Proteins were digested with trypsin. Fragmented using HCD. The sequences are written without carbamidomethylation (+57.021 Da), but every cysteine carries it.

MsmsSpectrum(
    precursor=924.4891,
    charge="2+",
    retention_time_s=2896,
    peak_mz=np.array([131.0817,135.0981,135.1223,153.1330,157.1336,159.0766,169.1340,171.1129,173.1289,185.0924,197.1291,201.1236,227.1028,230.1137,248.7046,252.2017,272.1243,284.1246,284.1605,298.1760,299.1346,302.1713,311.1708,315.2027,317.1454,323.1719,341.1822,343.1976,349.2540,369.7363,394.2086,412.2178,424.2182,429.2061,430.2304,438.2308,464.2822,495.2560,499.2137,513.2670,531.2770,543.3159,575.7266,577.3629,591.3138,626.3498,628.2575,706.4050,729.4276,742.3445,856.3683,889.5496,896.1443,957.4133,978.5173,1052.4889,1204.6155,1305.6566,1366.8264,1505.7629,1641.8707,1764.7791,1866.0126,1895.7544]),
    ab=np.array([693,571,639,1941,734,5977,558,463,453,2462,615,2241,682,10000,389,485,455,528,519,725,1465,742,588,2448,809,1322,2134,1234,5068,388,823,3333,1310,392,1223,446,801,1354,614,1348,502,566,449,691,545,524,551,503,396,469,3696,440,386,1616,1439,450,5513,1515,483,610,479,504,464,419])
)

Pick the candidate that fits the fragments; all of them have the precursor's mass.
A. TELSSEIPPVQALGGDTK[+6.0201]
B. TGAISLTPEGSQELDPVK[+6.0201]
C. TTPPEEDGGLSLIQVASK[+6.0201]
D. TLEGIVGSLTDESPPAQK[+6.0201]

TGAISLTPEGSQELDPVK[+6.0201], listed as B. Count the b and y ions that match: 1 for A, 14 for B, 1 for C and 1 for D.

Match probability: 99%
Peaks accounted for:
| m/z | ion |
|---|---|
| 131.08 | a2 |
| 135.12 | y1-18 |
| 153.13 | y1 |
| 159.08 | b2 |
| 169.13 | PV-28 internal |
| 173.13 | IS-28 internal |
| 197.13 | PV internal |
| 201.12 | IS internal |
| 227.10 | PE internal |
| 230.11 | b3 |
| 252.20 | y2 |
| 284.12 | PEG internal |
| 284.16 | SLT-18 internal |
| 302.17 | SLT internal |
| 315.20 | a4 |
| 343.20 | b4 |
| 349.25 | y3 |
| 412.22 | b5-18 |
| 430.23 | b5 |
| 464.28 | y4 |
| 499.21 | PEGSQ internal |
| 543.32 | b6 |
| 577.36 | y5 |
| 626.35 | b7-18 |
| 628.26 | PEGSQE internal |
| 706.41 | y6 |
| 978.52 | y9 |
| 1204.62 | y11 |
| 1305.66 | y12 |